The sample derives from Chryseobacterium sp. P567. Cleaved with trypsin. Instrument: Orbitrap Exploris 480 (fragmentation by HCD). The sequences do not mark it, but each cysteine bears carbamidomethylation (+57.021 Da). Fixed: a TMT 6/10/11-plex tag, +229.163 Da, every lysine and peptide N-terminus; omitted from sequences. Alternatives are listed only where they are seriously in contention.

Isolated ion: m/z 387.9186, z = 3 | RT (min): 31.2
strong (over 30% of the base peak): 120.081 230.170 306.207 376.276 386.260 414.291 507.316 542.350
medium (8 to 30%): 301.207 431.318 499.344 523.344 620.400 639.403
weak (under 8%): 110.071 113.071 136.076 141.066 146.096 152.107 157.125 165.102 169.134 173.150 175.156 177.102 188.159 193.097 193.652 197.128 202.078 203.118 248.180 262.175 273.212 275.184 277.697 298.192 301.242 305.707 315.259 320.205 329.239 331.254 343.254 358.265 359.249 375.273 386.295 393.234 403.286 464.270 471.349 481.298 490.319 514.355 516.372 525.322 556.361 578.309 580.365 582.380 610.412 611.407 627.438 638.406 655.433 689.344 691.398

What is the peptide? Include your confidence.
VGLT[-18.0106]GFK (90%)

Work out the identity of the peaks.
int(T[-18.0106]G-CO) = 113.071; imm. F = 120.081; int(T[-18.0106]G) = 141.066; int(LT[-18.0106]-CO) = 169.134; int(LT[-18.0106]) = 197.128; cleaved tag = 230.170; y2^2+ = 262.175; a1 = 301.242; b1 = 329.239; a2 = 358.265; y1-NH3 = 359.249; y1 = 376.276; b2 = 386.260; a3 = 471.349; b3 = 499.344; y2 = 523.344; y3 = 580.365; b4 = 582.380; a5 = 611.407; b5 = 639.403

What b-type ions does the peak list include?
b1, b2, b3, b4 and b5.